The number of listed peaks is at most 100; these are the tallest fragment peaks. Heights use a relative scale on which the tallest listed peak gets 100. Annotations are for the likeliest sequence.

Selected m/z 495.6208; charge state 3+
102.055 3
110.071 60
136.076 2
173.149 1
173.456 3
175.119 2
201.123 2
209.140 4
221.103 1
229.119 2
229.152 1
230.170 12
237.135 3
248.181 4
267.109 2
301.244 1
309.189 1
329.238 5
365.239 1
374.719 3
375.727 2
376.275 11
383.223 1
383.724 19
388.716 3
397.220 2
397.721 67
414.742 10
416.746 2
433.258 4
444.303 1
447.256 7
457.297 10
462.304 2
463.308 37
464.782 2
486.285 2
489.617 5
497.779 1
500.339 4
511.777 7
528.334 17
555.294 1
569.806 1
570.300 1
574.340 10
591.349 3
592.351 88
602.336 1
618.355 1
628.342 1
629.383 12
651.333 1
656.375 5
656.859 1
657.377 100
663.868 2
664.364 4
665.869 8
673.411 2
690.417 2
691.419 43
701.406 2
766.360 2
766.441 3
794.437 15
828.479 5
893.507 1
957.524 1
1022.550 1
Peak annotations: {"y1": 376.275, "y2": 463.308, "y3": 592.351, "y4": 691.419, "y5": 828.479, "y5++": 414.742, "y6": 957.524, "b1": 329.238, "b2": 457.297, "b3": 528.334, "b4": 657.377, "b5": 794.437, "b5++": 397.721, "b6": 893.507, "b6++": 447.256, "b7": 1022.550, "b7++": 511.777, "b8++": 555.294, "y3-H2O": 574.340, "y4-H2O": 673.411, "y8-H2O++": 569.806, "y8-NH3++": 570.300, "b5-H2O++": 388.716, "a1": 301.244, "a3": 500.339, "a4": 629.383, "a5": 766.441, "precursor-H2O+++": 489.617, "int(VE-CO)": 201.123, "int(HV-CO)": 209.140, "int(VE)": 229.119, "int(HV)": 237.135, "int(EH)": 267.109, "E immonium": 102.055, "H immonium": 110.071, "cleaved tag": 230.170}
Call: [TMT6plex]-VQAEHVESK[TMT6plex], confident, 99%
Intensity explained: 86%
From protein: T-complex protein 1 subunit zeta-2 (CCT6B, Q92526)
Location: 466-474
Taxon: Homo sapiens
Observed mass: 1483.841 Da

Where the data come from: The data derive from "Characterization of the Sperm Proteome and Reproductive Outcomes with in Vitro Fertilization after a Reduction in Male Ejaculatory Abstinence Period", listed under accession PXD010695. Sample from Homo sapiens. Recorded for this sample: material: sperm from semen; clinical group: normal. Enzyme used for proteolysis: trypsin. Spectra from Orbitrap Fusion, fragmentation method HCD.